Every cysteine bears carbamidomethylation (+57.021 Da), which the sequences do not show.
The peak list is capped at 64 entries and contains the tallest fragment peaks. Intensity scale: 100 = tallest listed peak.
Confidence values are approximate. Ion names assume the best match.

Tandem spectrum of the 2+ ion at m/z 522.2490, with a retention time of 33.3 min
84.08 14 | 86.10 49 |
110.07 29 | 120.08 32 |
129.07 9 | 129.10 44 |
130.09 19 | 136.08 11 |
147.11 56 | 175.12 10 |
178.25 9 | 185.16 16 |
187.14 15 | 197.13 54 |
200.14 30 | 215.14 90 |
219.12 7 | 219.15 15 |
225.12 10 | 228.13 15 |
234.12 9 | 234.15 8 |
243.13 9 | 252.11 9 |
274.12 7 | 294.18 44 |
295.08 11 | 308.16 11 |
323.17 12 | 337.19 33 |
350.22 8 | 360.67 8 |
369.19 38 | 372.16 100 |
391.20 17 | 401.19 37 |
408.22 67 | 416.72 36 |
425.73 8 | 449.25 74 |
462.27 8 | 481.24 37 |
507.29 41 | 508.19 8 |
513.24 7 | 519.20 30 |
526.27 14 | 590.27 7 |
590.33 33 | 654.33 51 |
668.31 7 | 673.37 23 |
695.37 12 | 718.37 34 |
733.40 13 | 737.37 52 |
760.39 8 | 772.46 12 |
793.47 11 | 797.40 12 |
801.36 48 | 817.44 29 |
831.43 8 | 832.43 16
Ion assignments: 147.11 = y1 +K, 294.18 = y2 +F, 408.22 = y3 +N, 507.29 = y4 +V, 654.33 = y5 +M(+15.99), 801.36 = y6 +M(+15.99), 401.19 = y6++, 243.13 = b2 +EI, 129.10 = y1-H2O, 130.09 = y1-NH3, 391.20 = y3-NH3, 590.33 = y5-CH4SO, 737.37 = y6-CH4SO, 369.19 = y6-CH4SO++, 225.12 = b2-H2O, 372.16 = b3-H2O, 519.20 = b4-H2O, 215.14 = a2, 295.08 = internal M(+15.99)M(+15.99), 508.19 = internal M(+15.99)M(+15.99)VN, 84.08 = immonium K-NH3, 86.10 = immonium L/I, 120.08 = immonium F
Best hit: EIM(+15.99)M(+15.99)VNFK
How sure: almost certain, 99%
Alternative assignments: nothing close
PTMs: oxidation on M3 and oxidation on M4 | Cleavages seen: 6 of 7 | Residues whose order the peaks leave open: E1-I2

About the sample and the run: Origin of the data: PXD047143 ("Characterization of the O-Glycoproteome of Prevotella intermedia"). The sample was sourced from Prevotella intermedia ATCC 25611 = DSM 20706. The sample: strain: ATCC 25611. Proteolysis: trypsin. The mass spectrometer used for acquisition was Orbitrap Fusion Lumos.